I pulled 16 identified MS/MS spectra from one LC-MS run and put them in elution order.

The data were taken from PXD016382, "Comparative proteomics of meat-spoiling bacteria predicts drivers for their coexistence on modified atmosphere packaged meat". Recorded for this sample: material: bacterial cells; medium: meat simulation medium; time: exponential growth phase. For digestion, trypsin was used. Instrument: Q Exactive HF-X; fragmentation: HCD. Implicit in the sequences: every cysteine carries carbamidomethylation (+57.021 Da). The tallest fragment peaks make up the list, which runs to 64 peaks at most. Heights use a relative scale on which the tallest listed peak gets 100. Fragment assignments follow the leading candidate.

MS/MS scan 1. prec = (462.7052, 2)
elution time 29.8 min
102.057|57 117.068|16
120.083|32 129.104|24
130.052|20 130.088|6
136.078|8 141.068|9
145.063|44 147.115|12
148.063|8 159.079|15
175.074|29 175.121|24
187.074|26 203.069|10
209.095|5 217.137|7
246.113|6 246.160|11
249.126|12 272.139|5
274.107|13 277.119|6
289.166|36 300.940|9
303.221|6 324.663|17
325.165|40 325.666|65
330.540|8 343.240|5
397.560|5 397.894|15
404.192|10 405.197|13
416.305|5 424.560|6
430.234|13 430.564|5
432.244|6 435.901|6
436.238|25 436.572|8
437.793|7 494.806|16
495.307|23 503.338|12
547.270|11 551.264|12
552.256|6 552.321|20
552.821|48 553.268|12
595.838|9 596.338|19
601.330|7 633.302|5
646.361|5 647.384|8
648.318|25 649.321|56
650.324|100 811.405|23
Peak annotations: {"175.121": "y1", "246.160": "y2", "547.270": "y4", "102.057": "a1"}
Suggested sequence: ETM[Oxidation]DWAR - fairly high, 90%
Elemental formula: C38H57N11O14S
Protein match: 1,4-dihydroxy-2-naphthoyl-CoA synthase (menB, A0AAW9K414)
Species: Carnobacterium maltaromaticum

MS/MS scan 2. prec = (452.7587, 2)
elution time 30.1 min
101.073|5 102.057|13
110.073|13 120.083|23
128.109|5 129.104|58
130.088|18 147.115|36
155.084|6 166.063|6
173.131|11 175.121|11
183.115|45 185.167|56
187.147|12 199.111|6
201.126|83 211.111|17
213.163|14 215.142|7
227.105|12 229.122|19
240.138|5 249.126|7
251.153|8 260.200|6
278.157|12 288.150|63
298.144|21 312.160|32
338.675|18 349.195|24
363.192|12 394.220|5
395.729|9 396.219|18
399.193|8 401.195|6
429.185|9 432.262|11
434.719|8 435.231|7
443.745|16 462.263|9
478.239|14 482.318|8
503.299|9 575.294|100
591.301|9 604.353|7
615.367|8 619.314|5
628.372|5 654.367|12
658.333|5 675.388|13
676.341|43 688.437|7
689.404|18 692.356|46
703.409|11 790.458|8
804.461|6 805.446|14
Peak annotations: {"147.115": "y1", "363.192": "y3", "462.263": "y4", "591.301": "y5", "692.356": "y6", "805.446": "y7", "213.163": "b2", "129.104": "y1-H2O", "130.088": "y1-NH3", "394.220": "y7-H2O²⁺", "185.167": "a2", "102.057": "immonium E"}
Suggested sequence: VLTEVSEK - high, 99%
Elemental formula: C39H69N9O15
Protein match: Transcription-repair-coupling factor (mfd, A0AAW9JMN0)
Species: Carnobacterium maltaromaticum
Probably co-isolated: EVATAGLSR, 2+, precursor 452.26. Ions: y1 175.121, b2 229.122, y4 432.262, y5 503.299, y6 604.353, y7 675.388

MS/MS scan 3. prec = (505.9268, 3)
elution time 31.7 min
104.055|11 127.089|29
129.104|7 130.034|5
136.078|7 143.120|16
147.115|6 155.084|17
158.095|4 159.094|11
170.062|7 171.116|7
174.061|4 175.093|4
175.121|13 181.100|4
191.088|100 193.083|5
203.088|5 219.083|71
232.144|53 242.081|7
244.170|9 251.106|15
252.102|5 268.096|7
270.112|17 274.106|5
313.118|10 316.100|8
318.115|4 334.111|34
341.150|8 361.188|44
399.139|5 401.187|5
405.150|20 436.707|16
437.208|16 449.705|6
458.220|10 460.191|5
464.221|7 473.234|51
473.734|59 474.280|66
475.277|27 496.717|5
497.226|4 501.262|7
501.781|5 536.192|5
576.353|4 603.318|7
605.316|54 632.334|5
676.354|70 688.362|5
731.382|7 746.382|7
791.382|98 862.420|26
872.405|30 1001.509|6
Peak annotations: {"147.115": "y1", "791.382": "y7", "1001.509": "y9", "501.262": "y9²⁺", "171.116": "b2", "129.104": "y1-H2O", "143.120": "a2", "136.078": "immonium Y"}
Suggested sequence: AVASDAPIYHASGEK - fairly high, 85%; alternatively none of these - very low, 15%
Elemental formula: C66H102N18O23
Protein match: Fructose-specific PTS transporter subunit EIIC (RAK27_05935, A0AAW9K4L0)
Species: Carnobacterium maltaromaticum
Probably co-isolated: M[Oxidation]ADAMIEGR, 2+, precursor 505.24. Ions: y1 175.121, b2 219.083, y2 232.144, b3 334.111, y3 361.188, b4 405.150, b5 536.192, y5 605.316, y6 676.354, y8 862.420

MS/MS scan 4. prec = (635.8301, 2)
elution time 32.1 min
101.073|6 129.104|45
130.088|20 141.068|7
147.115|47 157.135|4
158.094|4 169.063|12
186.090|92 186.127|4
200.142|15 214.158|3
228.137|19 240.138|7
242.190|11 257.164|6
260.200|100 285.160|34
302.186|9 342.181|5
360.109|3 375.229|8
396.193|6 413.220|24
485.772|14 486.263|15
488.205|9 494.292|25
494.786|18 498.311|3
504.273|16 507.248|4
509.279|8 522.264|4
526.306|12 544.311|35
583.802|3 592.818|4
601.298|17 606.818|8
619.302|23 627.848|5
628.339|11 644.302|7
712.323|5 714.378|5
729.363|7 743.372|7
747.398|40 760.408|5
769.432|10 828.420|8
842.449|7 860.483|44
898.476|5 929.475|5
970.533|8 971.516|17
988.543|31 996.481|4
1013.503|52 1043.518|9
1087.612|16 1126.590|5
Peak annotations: {"644.302": "y5", "743.372": "y6", "842.449": "y7", "929.475": "y8", "1043.518": "y9", "522.264": "y9²⁺", "228.137": "b2", "342.181": "b3", "158.094": "y1-NH3", "200.142": "a2"}
Suggested sequence: NINSVVHCATR - fairly high, 90%
Elemental formula: C51H87N19O17S
Protein match: PTS system sucrose-specific EIIBCA component (RAK27_10080, A0AAW9JWL4)
Species: Carnobacterium maltaromaticum

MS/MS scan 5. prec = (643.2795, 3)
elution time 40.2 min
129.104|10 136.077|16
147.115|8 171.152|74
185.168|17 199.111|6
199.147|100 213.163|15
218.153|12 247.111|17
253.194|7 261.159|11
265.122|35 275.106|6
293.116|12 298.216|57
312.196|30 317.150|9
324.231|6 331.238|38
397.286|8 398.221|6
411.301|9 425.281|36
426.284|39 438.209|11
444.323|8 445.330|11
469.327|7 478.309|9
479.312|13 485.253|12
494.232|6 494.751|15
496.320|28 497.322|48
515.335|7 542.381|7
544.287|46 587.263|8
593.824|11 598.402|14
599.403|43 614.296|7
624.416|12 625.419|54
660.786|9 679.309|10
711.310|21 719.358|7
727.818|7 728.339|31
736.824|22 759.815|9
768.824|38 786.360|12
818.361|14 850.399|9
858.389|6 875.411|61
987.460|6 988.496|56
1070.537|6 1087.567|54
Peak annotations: {"719.358": "y5", "850.399": "y6", "987.460": "y7", "494.232": "y7²⁺", "587.263": "y9²⁺", "660.786": "y10²⁺", "711.310": "y11²⁺", "768.824": "y12²⁺", "818.361": "y13²⁺", "293.116": "b2", "679.309": "y11-CH4SO²⁺", "736.824": "y12-CH4SO²⁺", "759.815": "y12-H2O²⁺", "786.360": "y13-CH4SO²⁺", "275.106": "b2-H2O", "265.122": "a2", "136.077": "immonium Y"}
Suggested sequence: EYVDTM[Oxidation]ADHMQETWR - fairly high, 90%
Elemental formula: C81H118N22O29S2
Protein match: Methionine--tRNA ligase (metG, A0AAW9JS14)
Species: Carnobacterium maltaromaticum
Probably co-isolated: VVVLFNESHNK, 2+, precursor 643.36. Ions: y1 147.115, b2 199.147, y2 261.159, b3 298.216, y3 398.221, b4 411.301, y4 485.253, y5 614.296, y6 728.339, y7 875.411, y8 988.496, y9 1087.567

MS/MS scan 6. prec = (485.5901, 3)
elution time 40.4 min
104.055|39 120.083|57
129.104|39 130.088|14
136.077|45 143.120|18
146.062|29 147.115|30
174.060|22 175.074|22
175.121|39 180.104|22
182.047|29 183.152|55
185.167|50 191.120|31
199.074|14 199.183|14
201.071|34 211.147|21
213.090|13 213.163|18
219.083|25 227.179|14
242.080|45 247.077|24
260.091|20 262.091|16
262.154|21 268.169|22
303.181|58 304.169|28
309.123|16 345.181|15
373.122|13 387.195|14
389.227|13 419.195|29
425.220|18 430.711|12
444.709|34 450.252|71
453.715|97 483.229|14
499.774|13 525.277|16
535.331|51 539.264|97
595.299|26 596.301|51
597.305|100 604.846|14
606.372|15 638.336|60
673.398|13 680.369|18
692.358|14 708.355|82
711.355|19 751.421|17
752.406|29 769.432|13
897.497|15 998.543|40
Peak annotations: {"147.115": "y1", "535.331": "y4", "268.169": "y4²⁺", "606.372": "y5", "769.432": "y6", "897.497": "y8", "998.543": "y9", "499.774": "y9²⁺", "604.846": "y11²⁺", "247.077": "b2", "129.104": "y1-H2O", "130.088": "y1-NH3", "752.406": "y6-NH3", "219.083": "a2", "104.055": "immonium M", "136.077": "immonium Y"}
Suggested sequence: MDPITGAYAPYKK - high, 99%
Elemental formula: C67H103N15O19S
Protein match: Lipoprotein (RAK27_10515, A0AAW9K2Y8)
Species: Carnobacterium maltaromaticum

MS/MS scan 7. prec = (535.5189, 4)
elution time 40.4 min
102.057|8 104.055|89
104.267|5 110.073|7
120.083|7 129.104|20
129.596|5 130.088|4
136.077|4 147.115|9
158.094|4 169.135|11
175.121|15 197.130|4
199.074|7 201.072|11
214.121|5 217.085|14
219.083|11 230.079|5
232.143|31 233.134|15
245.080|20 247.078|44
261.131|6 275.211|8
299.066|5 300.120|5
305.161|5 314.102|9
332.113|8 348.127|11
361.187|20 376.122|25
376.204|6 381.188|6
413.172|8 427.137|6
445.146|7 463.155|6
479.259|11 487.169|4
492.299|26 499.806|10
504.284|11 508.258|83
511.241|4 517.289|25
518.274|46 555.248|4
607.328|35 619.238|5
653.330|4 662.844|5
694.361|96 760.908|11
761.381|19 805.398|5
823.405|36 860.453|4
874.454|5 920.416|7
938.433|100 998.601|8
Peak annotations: {"147.115": "y1", "275.211": "y2", "504.284": "y5", "381.188": "y7²⁺", "874.454": "y8", "662.844": "y12²⁺", "760.908": "y14²⁺", "261.131": "b2", "619.238": "b5", "129.104": "y1-H2O", "130.088": "y1-NH3", "129.596": "y2-NH3²⁺", "197.130": "b2-CH4SO", "555.248": "b5-CH4SO", "233.134": "a2", "102.057": "immonium E", "104.055": "immonium M", "110.073": "immonium H"}
Suggested sequence: M[Oxidation]LNDEPVEAHILPCGGDKK - fairly high, 90%
Elemental formula: C90H147N25O31S2
Protein match: Aspartate-semialdehyde dehydrogenase (asd, A0AAW9JXM8)
Species: Carnobacterium maltaromaticum

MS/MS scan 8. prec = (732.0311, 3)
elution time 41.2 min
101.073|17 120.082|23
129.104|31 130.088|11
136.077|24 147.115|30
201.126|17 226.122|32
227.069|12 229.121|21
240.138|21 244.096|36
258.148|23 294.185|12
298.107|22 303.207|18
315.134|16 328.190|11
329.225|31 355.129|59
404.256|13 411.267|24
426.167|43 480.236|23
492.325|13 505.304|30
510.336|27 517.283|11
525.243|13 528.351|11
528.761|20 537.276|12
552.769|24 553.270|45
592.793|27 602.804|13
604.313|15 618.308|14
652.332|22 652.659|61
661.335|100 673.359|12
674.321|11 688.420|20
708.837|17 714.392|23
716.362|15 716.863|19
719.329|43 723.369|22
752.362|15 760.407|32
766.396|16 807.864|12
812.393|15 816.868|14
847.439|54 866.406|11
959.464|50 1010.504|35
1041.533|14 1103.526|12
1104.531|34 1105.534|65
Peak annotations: {"517.283": "y5", "604.313": "y6", "661.335": "y7", "760.407": "y8", "847.439": "y9", "1010.504": "y10", "618.308": "y12²⁺", "812.393": "b6", "959.464": "b7", "480.236": "b7²⁺", "528.761": "b8²⁺", "592.793": "b9²⁺", "674.321": "b10²⁺", "708.837": "b11-H2O²⁺", "101.073": "immonium Q", "120.082": "immonium F", "136.077": "immonium Y"}
Suggested sequence: FIHHYNFPQYSVGSTGPSR - high, 99%
Elemental formula: C101H140N28O28

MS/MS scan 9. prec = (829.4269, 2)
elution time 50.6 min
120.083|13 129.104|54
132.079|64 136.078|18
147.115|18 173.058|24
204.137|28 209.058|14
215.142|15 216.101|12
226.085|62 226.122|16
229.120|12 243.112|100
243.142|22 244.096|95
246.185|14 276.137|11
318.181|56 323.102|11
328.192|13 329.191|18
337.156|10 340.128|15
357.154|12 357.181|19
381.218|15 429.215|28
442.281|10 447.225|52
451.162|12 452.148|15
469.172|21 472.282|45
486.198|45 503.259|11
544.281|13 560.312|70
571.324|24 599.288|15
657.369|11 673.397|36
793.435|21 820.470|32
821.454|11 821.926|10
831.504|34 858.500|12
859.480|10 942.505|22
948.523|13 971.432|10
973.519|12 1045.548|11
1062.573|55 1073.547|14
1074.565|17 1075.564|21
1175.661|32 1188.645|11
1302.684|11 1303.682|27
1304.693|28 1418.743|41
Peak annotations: {"147.115": "y1", "246.185": "y2", "472.282": "y4", "173.058": "b2", "244.096": "b3", "357.181": "b4", "129.104": "y1-H2O", "226.085": "b3-H2O", "216.101": "a3"}
Suggested sequence: DGAIDLTDGNLTPEVK - fairly high, 90%
Elemental formula: C70H116N18O28
Protein match: BMP family protein (RAK27_09345, A0AAW9JQV6)
Species: Carnobacterium maltaromaticum

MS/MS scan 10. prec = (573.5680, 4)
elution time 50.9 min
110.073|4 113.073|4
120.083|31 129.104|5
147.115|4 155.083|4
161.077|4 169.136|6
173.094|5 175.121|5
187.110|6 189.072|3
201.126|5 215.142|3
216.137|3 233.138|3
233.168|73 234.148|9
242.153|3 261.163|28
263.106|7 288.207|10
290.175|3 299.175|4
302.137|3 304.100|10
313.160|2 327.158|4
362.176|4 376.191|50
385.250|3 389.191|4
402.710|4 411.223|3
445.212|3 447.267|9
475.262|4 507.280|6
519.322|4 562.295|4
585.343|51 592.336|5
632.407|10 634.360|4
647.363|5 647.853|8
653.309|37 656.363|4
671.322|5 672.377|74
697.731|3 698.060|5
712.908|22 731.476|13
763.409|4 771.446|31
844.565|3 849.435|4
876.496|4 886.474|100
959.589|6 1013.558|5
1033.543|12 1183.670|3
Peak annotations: {"147.115": "y1", "234.148": "y2", "634.360": "y6", "763.409": "y7", "876.496": "y8", "1013.558": "y9", "507.280": "y9²⁺", "1183.670": "y11", "592.336": "y11²⁺", "656.363": "y12²⁺", "712.908": "y13²⁺", "697.731": "y19³⁺", "671.322": "b6", "129.104": "y1-H2O", "216.137": "y2-H2O", "647.363": "y12-H2O²⁺", "647.853": "y12-NH3²⁺", "653.309": "b6-H2O", "327.158": "b6-H2O²⁺", "849.435": "b8-H2O", "173.094": "a2", "299.175": "internal IQG", "110.073": "immonium H", "120.083": "immonium F", "698.060": "y19³⁺ isotope"}
Suggested sequence: EAAERNPVIQGIHLEGPFVSK - high, 99%
Elemental formula: C102H163N29O31
Protein match: N-acetylglucosamine-6-phosphate deacetylase (nagA, A0AAW9JQN7)
Species: Carnobacterium maltaromaticum
Probably co-isolated: LFDVSPAEIR, 2+, precursor 573.82. Ions: y1 175.121, b2 261.163, y2 288.207, b3 376.191, b4 475.262, b5 562.295, y5 585.343, y6 672.377, y7 771.446, y8 886.474, y9 1033.543

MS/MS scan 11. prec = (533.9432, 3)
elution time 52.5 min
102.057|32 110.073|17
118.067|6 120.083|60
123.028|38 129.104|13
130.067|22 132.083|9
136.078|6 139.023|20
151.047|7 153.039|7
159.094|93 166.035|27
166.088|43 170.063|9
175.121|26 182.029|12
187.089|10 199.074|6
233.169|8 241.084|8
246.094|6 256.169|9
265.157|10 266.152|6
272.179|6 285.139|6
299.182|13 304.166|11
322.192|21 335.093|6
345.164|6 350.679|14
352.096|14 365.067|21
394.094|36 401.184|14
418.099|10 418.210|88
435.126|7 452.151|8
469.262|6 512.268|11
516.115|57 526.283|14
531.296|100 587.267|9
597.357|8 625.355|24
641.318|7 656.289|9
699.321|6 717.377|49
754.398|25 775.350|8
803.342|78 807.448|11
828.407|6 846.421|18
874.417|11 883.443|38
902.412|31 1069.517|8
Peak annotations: {"175.121": "y1", "304.166": "y2", "418.210": "y3", "531.296": "y4", "266.152": "y4²⁺", "717.377": "y5", "846.421": "y6", "322.192": "b3", "469.262": "b4", "526.283": "b5", "625.355": "b6", "754.398": "b7", "883.443": "b8", "1069.517": "b9", "401.184": "y3-NH3", "350.679": "y5-NH3²⁺", "828.407": "y6-H2O", "597.357": "a6", "285.139": "internal HF", "102.057": "immonium E", "110.073": "immonium H", "120.083": "immonium F", "159.094": "immonium W"}
Suggested sequence: IAHFGVEEWLNER - high, 99%
Elemental formula: C73H106N20O21
Protein match: Aminotransferase (RAK27_05955, A0AAW9K0Z6)
Species: Carnobacterium maltaromaticum

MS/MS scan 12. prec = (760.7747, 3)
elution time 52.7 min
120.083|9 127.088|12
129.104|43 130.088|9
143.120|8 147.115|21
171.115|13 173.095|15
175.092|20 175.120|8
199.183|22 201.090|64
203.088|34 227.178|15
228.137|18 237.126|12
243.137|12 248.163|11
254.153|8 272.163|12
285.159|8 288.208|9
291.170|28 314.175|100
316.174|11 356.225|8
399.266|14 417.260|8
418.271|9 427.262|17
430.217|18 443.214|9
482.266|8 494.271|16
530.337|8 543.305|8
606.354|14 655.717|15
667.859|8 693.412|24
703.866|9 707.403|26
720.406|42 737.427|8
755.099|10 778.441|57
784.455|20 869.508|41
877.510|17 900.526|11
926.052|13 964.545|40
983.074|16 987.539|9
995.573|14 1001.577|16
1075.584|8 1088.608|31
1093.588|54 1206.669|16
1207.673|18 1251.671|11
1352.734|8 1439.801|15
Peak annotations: {"147.115": "y1", "291.170": "y3", "987.539": "y10", "494.271": "y10²⁺", "1439.801": "y14", "720.406": "y14²⁺", "784.455": "y15²⁺", "869.508": "y17²⁺", "926.052": "y18²⁺", "983.074": "y19²⁺", "655.717": "y19³⁺", "693.412": "y20³⁺", "203.088": "b2", "316.174": "b3", "430.217": "b4", "543.305": "b5", "995.573": "b19²⁺", "129.104": "y1-H2O", "130.088": "y1-NH3", "175.092": "a2", "755.099": "parent-NH3³⁺", "285.159": "internal NLG", "356.225": "internal IIE"}
Suggested sequence: AMINLGIKPIIEPIRGGTDGSK - fairly high, 90%
Elemental formula: C100H174N28O30S
Protein match: Peptidase T (pepT, A0AAW9K0S3)
Species: Carnobacterium maltaromaticum
Probably co-isolated: AELIESVATSTGLTK, 2+, precursor 760.42. Ions: b2 201.090, y2 248.163, b3 314.175, y4 418.271, b4 427.262, y6 606.354, y7 707.403, y8 778.441, y9 877.510, y10 964.545, y11 1093.588, y12 1206.669

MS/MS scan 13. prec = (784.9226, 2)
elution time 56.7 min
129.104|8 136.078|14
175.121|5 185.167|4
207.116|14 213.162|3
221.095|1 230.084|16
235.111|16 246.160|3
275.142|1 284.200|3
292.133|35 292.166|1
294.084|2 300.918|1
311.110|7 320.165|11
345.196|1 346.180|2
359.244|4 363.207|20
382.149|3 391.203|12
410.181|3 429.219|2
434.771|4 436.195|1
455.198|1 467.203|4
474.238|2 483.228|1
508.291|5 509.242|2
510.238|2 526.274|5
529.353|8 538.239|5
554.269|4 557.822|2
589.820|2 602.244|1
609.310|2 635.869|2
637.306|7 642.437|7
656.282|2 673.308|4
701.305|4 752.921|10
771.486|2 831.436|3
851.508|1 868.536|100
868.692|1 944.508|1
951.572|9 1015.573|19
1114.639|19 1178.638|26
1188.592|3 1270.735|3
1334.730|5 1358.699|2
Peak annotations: {"175.121": "y1", "246.160": "y2", "359.244": "y3", "529.353": "y5", "642.437": "y6", "771.486": "y7", "868.536": "y8", "434.771": "y8²⁺", "1015.573": "y9", "508.291": "y9²⁺", "1178.638": "y10", "589.820": "y10²⁺", "1334.730": "y12", "235.111": "b2", "292.133": "b3", "391.203": "b4", "554.269": "b5", "701.305": "b6", "851.508": "y8-NH3", "951.572": "y9-CH4SO", "1114.639": "y10-CH4SO", "557.822": "y10-CH4SO²⁺", "1270.735": "y12-CH4SO", "637.306": "b6-CH4SO", "207.116": "a2", "363.207": "a4", "526.274": "a5", "673.308": "a6", "752.921": "parent-CH4SO²⁺", "221.095": "internal YG", "284.200": "internal LGL", "311.110": "internal YM[Oxidation]", "320.165": "internal YGV", "410.181": "internal VYM[Oxidation]", "467.203": "internal GVYM[Oxidation]", "483.228": "internal YGVY", "136.078": "immonium Y"}
Suggested sequence: AYGVYM[Oxidation]PELGLLAR - high, 99%
Elemental formula: C72H113N17O20S
Protein match: Thiol peroxidase (tpx, A0AAW9K8T2)
Species: Carnobacterium maltaromaticum

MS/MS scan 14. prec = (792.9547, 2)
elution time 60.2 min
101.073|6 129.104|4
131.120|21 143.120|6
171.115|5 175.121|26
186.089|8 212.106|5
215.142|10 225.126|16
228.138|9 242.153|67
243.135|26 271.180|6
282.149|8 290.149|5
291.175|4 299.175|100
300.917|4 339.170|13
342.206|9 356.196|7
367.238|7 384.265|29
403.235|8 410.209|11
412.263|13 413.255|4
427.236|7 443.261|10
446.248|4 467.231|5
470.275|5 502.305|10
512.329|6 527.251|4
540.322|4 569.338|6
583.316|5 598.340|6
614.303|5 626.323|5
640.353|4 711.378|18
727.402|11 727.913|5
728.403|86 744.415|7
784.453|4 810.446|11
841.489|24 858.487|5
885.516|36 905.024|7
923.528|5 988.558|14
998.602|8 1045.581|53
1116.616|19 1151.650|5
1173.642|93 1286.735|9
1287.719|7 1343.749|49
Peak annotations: {"175.121": "y1", "290.149": "y2", "403.235": "y3", "502.305": "y4", "728.403": "y6", "841.489": "y7", "988.558": "y8", "1045.581": "y9", "1116.616": "y10", "1173.642": "y11", "1286.735": "y12", "1343.749": "y13", "242.153": "b2", "299.175": "b3", "412.263": "b4", "540.322": "b6", "744.415": "b8", "711.378": "y6-NH3", "727.402": "y14-H2O²⁺", "225.126": "b2-NH3", "282.149": "b3-NH3", "271.180": "a3", "384.265": "a4", "512.329": "a6", "143.120": "internal GI-CO", "171.115": "internal GI", "186.089": "internal QG", "228.138": "internal GIG", "356.196": "internal QGIG", "101.073": "immonium Q"}
Suggested sequence: IQGIGAGFIPEVLDR - high, 99%
Elemental formula: C72H117N19O21
Protein match: Cysteine synthase (cysK, A0AAW9JW30)
Species: Carnobacterium maltaromaticum
Probably co-isolated: LEVAGVPKDELQVLPNLSDVIK, 3+, precursor 792.80. Ions: b2 243.135, b3 342.206, b6 569.338, y8 885.516, y9 998.602, b11 1151.650

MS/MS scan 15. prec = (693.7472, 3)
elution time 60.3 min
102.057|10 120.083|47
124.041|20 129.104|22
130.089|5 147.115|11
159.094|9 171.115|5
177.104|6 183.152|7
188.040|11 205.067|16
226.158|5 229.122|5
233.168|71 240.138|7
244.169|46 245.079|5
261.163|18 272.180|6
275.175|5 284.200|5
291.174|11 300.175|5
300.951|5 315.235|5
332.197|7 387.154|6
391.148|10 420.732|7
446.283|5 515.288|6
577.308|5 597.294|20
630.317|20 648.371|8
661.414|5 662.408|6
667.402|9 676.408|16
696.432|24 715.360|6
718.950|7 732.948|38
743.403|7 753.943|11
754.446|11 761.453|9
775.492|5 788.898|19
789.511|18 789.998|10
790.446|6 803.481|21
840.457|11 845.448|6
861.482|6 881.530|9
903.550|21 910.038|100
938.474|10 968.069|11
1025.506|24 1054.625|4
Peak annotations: {"147.115": "y1", "275.175": "y3", "332.197": "y4", "696.432": "y14²⁺", "753.943": "y15²⁺", "803.481": "y16²⁺", "881.530": "y18²⁺", "910.038": "y19²⁺", "261.163": "b2", "129.104": "y1-H2O", "130.089": "y1-NH3", "300.175": "b3-H2O", "233.168": "a2", "284.200": "internal LVA", "102.057": "immonium E", "120.083": "immonium F", "754.446": "y15²⁺ isotope"}
Suggested sequence: FIGGVVDAPERPLVAILGGAK - fairly high, 90%
Elemental formula: C96H159N25O26
Protein match: Phosphoglycerate kinase (pgk, A0AAW9JT32)
Species: Carnobacterium maltaromaticum

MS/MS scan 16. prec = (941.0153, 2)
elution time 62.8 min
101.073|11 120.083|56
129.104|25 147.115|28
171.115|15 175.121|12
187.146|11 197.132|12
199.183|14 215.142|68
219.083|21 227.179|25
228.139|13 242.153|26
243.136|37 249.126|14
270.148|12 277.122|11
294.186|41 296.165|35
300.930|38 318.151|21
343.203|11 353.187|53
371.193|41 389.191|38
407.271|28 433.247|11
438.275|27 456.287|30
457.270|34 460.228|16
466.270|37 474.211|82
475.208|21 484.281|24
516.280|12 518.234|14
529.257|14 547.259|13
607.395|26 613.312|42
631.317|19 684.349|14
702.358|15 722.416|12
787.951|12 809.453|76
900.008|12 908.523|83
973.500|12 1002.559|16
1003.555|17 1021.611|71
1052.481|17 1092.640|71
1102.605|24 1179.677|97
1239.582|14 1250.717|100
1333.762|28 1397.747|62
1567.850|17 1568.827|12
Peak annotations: {"147.115": "y1", "294.186": "y2", "407.271": "y3", "607.395": "y5", "722.416": "y6", "809.453": "y7", "908.523": "y8", "1021.611": "y9", "1092.640": "y10", "1179.677": "y11", "1250.717": "y12", "1397.747": "y13", "1567.850": "y15", "243.136": "b2", "371.193": "b4", "484.281": "b5", "631.317": "b6", "702.358": "b7", "973.500": "b10", "129.104": "y1-H2O", "296.165": "b3-H2O", "353.187": "b4-H2O", "466.270": "b5-H2O", "613.312": "b6-H2O", "684.349": "b7-H2O", "215.142": "a2", "343.203": "a4", "456.287": "a5", "171.115": "internal GL", "199.183": "internal LL-CO", "219.083": "internal M[Oxidation]A", "227.179": "internal LL", "242.153": "internal IAG", "318.151": "internal GLM[Oxidation]", "389.191": "internal AGLM[Oxidation]", "120.083": "immonium F"}
Suggested sequence: EIAGLM[Oxidation]ASAIVSDSLLFK - high, 99%
Elemental formula: C84H141N19O27S
Protein match: Probable manganese-dependent inorganic pyrophosphatase (ppaC, A0AAW9JYZ6)
Species: Carnobacterium maltaromaticum